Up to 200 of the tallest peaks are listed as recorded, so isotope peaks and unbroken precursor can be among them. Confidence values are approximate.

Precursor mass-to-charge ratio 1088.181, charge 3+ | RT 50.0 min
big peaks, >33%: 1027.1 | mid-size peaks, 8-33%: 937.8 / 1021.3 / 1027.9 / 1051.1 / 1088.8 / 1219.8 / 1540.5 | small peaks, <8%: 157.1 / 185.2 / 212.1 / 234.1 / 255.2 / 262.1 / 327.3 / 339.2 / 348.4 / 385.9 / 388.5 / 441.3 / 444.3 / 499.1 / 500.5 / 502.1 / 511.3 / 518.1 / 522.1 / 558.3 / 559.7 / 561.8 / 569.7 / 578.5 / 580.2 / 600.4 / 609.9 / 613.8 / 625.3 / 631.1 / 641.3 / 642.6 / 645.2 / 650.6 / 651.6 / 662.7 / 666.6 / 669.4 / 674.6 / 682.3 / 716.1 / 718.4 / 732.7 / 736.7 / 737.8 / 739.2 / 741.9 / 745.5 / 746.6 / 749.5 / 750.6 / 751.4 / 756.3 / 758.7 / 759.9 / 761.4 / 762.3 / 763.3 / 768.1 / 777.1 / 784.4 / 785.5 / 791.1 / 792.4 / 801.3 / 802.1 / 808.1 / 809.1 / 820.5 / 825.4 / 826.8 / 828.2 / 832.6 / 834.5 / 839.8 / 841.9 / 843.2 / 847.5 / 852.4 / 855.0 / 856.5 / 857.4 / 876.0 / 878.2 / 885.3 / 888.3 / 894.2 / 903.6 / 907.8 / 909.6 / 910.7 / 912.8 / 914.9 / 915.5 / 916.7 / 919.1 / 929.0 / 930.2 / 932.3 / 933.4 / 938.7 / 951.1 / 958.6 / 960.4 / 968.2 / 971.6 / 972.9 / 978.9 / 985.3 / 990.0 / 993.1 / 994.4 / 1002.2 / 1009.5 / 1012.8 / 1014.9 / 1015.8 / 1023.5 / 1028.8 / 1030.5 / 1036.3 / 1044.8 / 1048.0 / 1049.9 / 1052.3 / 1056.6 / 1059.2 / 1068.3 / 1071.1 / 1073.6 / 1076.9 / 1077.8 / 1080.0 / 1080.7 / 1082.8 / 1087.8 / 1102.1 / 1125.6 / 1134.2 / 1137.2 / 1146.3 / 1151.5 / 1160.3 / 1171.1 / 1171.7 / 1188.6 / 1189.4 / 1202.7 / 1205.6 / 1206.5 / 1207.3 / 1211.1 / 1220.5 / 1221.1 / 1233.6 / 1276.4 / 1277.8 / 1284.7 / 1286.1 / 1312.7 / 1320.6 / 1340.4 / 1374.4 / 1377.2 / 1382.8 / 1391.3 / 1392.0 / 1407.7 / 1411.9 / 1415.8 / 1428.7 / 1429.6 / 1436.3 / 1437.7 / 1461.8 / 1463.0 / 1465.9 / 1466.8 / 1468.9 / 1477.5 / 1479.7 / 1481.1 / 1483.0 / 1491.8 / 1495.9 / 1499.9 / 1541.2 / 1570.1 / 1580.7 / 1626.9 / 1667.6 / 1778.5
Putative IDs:
- LAPGGSTGAIPFRIEGASPYDQSNDYSYNSK [90%]
Chemical formula: C143H212N38O50
Bonds covered: 10 of 30
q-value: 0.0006
From protein: cellulase (Ccel_1648, B8I2K6)
Stretches of unproven order: L1-A2, P3-T7, P11-A17, P19-D21, Q22-D25, Y26-S27, Y28-K31
Annotated peaks: 157.1 (a2), 511.3 (y4), 641.3 (b8), 761.4 (y6), 762.3 (y6 M+1), 791.1 (y13(2+)), 825.4 (b10), 834.5 (y14(2+)), 1027.1 (y29(3+)), 1205.6 (y10), 1206.5 (y10 M+1), 1219.8 (y21(2+)), 1276.4 (y22(2+)), 1340.4 (y24(2+)), 1580.7 (y13)

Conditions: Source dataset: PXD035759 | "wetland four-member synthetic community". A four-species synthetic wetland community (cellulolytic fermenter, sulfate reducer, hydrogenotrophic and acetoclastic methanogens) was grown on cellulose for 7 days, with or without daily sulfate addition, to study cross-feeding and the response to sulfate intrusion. Conditions of this sample: organism: Ruminiclostridium cellulolyticum + Desulfovibrio vulgaris + Methanospirillum hungatei + Methanosaeta concilii; strain: H10 + Hildenborough + JF-1 + GP6; material: cells (quad-culture cell pellet); medium: modified VM medium with 10 g/L cellulose. The protease here was trypsin. Instrument: LTQ Orbitrap Elite, HCD. Fragment m/z values are accurate only to about 0.5.